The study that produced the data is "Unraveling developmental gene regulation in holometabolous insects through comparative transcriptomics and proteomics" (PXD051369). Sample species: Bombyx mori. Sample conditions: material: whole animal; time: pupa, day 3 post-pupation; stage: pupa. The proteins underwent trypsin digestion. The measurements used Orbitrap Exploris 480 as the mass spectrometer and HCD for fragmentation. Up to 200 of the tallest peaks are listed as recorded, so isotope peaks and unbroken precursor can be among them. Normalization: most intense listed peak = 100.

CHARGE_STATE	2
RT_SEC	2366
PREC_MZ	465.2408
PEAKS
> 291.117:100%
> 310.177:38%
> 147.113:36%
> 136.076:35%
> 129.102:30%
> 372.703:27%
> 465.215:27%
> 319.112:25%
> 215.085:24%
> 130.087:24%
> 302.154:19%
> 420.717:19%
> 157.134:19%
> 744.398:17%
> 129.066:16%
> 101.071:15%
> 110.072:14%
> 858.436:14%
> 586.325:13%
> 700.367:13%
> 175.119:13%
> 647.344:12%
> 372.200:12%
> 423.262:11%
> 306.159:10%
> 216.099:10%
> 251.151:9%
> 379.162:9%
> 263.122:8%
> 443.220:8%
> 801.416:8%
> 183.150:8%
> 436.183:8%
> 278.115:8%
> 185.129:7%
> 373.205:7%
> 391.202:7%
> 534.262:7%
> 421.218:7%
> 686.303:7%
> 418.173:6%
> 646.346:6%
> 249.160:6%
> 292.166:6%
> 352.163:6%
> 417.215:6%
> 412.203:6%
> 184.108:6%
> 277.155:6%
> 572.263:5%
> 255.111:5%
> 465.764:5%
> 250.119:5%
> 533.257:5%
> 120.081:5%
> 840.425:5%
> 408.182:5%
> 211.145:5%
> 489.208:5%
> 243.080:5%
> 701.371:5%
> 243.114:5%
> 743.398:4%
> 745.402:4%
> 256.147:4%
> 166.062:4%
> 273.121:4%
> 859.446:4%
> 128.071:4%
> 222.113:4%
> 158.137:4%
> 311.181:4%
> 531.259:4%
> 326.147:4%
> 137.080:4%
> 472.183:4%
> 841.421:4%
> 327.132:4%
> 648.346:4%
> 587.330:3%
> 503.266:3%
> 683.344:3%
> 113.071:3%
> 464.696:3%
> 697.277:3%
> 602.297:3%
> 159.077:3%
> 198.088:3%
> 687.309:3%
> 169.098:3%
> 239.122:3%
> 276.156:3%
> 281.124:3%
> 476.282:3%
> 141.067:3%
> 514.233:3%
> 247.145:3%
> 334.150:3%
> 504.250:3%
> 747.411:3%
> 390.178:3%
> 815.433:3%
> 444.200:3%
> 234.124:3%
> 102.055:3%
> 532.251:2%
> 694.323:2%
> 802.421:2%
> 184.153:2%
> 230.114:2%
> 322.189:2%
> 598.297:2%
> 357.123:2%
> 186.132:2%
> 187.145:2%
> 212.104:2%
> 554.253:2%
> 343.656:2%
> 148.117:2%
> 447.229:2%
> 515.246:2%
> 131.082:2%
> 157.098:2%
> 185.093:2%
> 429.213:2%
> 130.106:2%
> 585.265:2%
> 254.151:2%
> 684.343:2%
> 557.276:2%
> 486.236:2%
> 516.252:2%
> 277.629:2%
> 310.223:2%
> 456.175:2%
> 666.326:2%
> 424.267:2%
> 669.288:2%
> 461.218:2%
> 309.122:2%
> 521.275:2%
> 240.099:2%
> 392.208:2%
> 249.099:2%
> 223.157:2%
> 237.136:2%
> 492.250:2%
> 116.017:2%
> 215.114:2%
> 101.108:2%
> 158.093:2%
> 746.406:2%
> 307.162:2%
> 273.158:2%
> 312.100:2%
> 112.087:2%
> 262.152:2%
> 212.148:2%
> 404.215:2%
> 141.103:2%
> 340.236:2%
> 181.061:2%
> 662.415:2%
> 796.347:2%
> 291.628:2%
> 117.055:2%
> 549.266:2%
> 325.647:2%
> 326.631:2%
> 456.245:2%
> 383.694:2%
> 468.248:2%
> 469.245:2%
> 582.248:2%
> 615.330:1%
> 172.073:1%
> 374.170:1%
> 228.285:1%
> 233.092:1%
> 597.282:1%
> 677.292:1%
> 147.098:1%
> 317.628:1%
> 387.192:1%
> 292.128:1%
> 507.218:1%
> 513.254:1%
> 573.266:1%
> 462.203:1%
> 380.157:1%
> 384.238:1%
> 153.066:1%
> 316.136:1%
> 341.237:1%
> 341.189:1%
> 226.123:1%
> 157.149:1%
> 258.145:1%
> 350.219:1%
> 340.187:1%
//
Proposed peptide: AGTNYIYK 99%
PTMs: none
Molecular formula: C43H64N10O13
Calculated monoisotopic mass: 928.4654 Da
Precursor mass error: +1.7 ppm
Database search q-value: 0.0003
Precursor neutral mass: 928.467 Da
Peak assignments: 147.113 (y1+), 310.177 (y2+), 423.262 (y3+), 586.325 (y4+), 700.367 (y5+), 801.416 (y6+), 858.436 (y7+), 129.066 (b2+), 230.114 (b3+), 507.218 (b5+), 129.102 (y1-H2O+), 130.087 (y1-NH3+), 292.166 (y2-H2O+), 683.344 (y5-NH3+), 840.425 (y7-H2O+), 420.717 (y7-H2O++), 212.104 (b3-H2O+), 326.147 (b4-H2O+), 327.132 (b4-NH3+), 489.208 (b5-H2O+), 602.297 (b6-H2O+), 101.071 (a2+), 255.111 (int GTN-H2O), 273.121 (int GTN), 379.162 (int TNY), 436.183 (int GTNY), 492.250 (int TNYI), 101.108 (imm K), 136.076 (imm Y), 130.106 (y1-H2O+ isotope), 137.080 (imm Y isotope), 148.117 (y1+ isotope), 311.181 (y2+ isotope), 421.218 (y7-H2O++ isotope), 424.267 (y3+ isotope), 587.330 (y4+ isotope), 684.343 (y5-NH3+ isotope), 701.371 (y5+ isotope), 802.421 (y6+ isotope), 841.421 (y7-H2O+ isotope), 859.446 (y7+ isotope)